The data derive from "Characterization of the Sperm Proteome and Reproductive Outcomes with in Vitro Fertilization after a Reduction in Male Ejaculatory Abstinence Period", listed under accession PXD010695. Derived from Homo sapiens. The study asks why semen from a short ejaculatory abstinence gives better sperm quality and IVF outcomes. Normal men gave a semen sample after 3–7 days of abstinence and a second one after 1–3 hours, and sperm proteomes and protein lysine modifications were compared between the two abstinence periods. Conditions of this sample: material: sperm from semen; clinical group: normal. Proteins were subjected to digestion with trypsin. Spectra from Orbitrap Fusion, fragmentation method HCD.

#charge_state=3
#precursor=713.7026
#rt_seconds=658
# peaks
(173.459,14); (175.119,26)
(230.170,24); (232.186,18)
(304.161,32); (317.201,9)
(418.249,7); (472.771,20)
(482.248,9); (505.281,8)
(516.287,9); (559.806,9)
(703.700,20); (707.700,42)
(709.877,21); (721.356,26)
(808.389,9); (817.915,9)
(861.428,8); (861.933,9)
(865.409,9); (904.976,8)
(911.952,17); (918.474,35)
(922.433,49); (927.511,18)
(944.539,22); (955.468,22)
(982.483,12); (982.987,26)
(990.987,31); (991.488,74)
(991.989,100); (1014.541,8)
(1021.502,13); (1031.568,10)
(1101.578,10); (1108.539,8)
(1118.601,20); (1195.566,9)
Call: (tmt)-STSSESGGVSSPGK(tmt)EER
Match confidence: 99%
Mods: a TMT 6/10/11-plex tag on the N-terminus and a TMT 6/10/11-plex tag on K14; Elemental formula: C81[13C]8H149N23[15N]2O35; Protein: Androglobin (ADGB, Q8N7X0); Protein positions: 1487-1503; Species: Homo sapiens; Precursor neutral mass: 2138.086 Da
Annotation: 175.119: y1, 230.170: intact tag, 304.161: y2, 317.201: b1, 418.249: b2, 472.771: y6++, 505.281: b3, 516.287: y7++, 559.806: y8++, 707.700: parent-H2O+++, 709.877: y12++, 721.356: b5, 808.389: b6, 817.915: y14++, 861.428: y15++, 861.933: y15++ M+1, 865.409: b7, 911.952: y16++, 918.474: b15++, 922.433: b8, 927.511: y6-NH3, 944.539: y6, 982.987: b16++, 1014.541: y7-NH3, 1021.502: b9, 1031.568: y7, 1101.578: y8-NH3, 1108.539: b10, 1118.601: y8, 1195.566: b11